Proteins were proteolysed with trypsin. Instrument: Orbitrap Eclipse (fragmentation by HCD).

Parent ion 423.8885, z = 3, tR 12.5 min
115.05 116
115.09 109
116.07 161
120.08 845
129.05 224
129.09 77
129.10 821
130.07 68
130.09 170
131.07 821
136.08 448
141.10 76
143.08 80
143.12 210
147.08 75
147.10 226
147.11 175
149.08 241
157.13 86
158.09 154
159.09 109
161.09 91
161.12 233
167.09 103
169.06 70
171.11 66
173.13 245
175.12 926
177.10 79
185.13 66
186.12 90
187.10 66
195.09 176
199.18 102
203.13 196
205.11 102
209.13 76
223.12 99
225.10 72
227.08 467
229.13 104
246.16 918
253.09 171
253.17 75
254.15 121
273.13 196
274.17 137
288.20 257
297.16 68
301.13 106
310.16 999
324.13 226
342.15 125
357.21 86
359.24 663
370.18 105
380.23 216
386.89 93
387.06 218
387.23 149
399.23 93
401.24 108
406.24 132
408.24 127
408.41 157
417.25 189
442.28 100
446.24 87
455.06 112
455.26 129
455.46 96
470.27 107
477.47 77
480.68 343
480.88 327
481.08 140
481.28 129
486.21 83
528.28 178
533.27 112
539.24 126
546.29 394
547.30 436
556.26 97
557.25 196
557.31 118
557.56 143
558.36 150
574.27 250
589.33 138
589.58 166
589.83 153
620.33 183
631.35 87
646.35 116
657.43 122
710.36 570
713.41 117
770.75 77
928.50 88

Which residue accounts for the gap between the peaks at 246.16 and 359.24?
The gap is 113.08, which matches leucine or isoleucine (L/I), residue mass 113.08.

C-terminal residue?
R (arginine).

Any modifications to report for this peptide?
Yes; biotinylation on K7.

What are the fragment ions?
175.12 → y1 +R
246.16 → y2 +A
359.24 → y3 +L
713.41 → y4 +K[Biotin]
357.21 → y4++
928.50 → y7 +GSA
342.15 → b3 +FGH
486.21 → b5 +GS
557.25 → b6 +A
158.09 → y1-NH3
229.13 → y2-NH3
539.24 → b6-H2O
177.10 → a2
120.08 → immonium F

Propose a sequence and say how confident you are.
- FGHGSAK[Biotin]LAR, probability 90%

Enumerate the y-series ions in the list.
y1, y2, y3, y4 and y7.

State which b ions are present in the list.
b3, b5 and b6.

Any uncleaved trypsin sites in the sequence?
It has none.

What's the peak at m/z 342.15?
m/z: 342.15 | Ion: b3 | Description: the first 3 residues (FGH), charge 1+